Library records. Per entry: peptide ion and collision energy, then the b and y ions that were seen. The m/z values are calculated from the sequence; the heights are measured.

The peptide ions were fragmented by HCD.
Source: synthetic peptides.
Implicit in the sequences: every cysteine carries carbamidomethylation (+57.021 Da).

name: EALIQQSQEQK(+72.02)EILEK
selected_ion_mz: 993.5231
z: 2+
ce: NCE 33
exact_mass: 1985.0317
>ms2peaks
147.113  242 (y1)
201.087  779 (b2)
276.155  245 (y2)
314.171  1000 (b3)
389.239  370 (y3)
502.324  226 (y4)
631.366  115 (y5)
831.482  321 (y6)
959.541  122 (y7)
1088.583  202 (y8)
1303.674  510 (y10)
1431.733  237 (y11)
1559.791  139 (y12)

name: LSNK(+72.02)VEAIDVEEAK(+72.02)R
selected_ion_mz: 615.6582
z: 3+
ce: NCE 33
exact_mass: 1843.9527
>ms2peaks
175.119  251 (y1)
201.123  1000 (b2)
258.145  25 (b4^2+)
288.161  17 (y4^2+)
307.679  19 (b5^2+)
315.166  118 (b3)
372.200  51 (b6^2+)
375.235  123 (y2)
407.719  61 (b7^2+)
446.272  272 (y3)
515.282  171 (b4)
575.315  475 (y4)
614.351  147 (b5)
616.312  27 (y10^2+)
704.357  775 (y5)
743.393  133 (b6)
803.426  323 (y6)
814.430  286 (b7)
918.453  576 (y7)
927.515  38 (b8)
1031.537  47 (y8)
1042.542  81 (b9)
1102.574  22 (y9)

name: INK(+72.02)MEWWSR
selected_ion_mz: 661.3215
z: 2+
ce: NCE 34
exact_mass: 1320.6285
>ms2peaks
175.119  301 (y1)
228.134  150 (b2)
262.151  188 (y2)
428.250  316 (b3)
448.230  266 (y3)
547.758  51 (y7^2+)
604.779  21 (y8^2+)
634.310  510 (y4)
688.333  17 (b5)
763.352  613 (y5)
894.393  1000 (y6)
1094.509  572 (y7)
1208.552  342 (y8)

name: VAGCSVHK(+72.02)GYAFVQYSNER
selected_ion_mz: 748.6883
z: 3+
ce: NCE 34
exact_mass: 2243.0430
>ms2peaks
171.113  296 (b2)
175.119  347 (y1)
228.134  182 (b3)
304.162  28 (y2)
418.204  98 (y3)
505.237  496 (y4)
668.300  749 (y5)
796.358  1000 (y6)
835.900  97 (y13^2+)
895.427  544 (y7)
911.440  34 (b8)
968.462  111 (b9)
1042.495  330 (y8)
1113.532  174 (y9)
1131.525  35 (b10)
1276.596  88 (y10)
1333.617  291 (y11)
1533.733  136 (y12)
1670.792  54 (y13)

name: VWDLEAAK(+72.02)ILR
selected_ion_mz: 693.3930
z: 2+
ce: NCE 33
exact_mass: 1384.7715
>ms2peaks
175.119  195 (y1)
286.155  216 (b2)
288.203  67 (y2)
401.182  348 (b3)
401.287  55 (y3)
601.403  103 (y4)
643.309  14 (b5)
672.440  179 (y5)
714.346  17 (b6)
743.477  456 (y6)
872.520  481 (y7)
985.604  334 (y8)
1100.631  1000 (y9)
1286.710  65 (y10)